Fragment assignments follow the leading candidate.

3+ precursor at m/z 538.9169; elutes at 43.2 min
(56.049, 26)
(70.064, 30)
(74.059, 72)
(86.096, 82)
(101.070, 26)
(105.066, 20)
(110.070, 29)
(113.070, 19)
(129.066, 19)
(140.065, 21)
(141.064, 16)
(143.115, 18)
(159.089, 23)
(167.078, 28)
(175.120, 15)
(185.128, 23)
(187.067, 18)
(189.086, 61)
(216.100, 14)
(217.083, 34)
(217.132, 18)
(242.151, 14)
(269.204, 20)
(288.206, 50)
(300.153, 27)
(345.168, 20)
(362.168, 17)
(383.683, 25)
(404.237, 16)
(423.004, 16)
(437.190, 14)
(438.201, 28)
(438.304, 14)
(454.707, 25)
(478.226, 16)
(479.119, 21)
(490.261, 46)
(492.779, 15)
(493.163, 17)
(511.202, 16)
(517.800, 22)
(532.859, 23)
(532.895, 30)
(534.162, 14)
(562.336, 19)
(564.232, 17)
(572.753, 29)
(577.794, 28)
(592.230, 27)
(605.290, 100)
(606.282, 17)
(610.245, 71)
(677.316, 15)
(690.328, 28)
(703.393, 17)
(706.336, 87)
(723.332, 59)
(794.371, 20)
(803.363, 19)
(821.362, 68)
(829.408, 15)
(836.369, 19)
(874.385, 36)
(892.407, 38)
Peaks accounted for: 175.120 y1+ +R, 288.206 y2+ +L, 490.261 y4+ +SD, 605.290 y5+ +D, 706.336 y6+ +T, 821.362 y7+ +D, 892.407 y8+ +A, 610.245 b5+, 723.332 b6+ +L, 362.168 b6++, 794.371 b7+ +A, 803.363 y7-H2O+, 874.385 y8-H2O+, 493.163 b4-H2O+, 592.230 b5-H2O+, 185.128 internal LA, 189.086 internal DT-CO, 217.083 internal DT, 74.059 Imm-T, 86.096 Imm-L/I, 110.070 Imm-H
Top hit: EHEDVLADTDSDLR 90%
Modifications: none
Formula: C65H103N19O29
Explained intensity: 53%
Bond coverage: 8 of 13
Measured neutral mass: 1613.729 Da
Order not shown by the fragments: E1-V5, S11-D12

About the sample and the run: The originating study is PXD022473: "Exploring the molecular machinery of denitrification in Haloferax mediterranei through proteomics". Species of origin: Haloferax mediterranei ATCC 33500. Recorded for this sample: strain: R-4 (ATCC 33500); material: membrane fraction (detergent micelles); genotype: wild type; treatment: anaerobic with 50 mM nitrate (denitrifying); time: 6 days anaerobic incubation; medium: 20% salt water with 0.5% yeast extract; extract: Triton X-100 solubilised membrane proteins; method: reversed-phase peptide LC, positive ESI QTOF, Auto MS/MS. Digestion: trypsin. Fragmentation type: CID.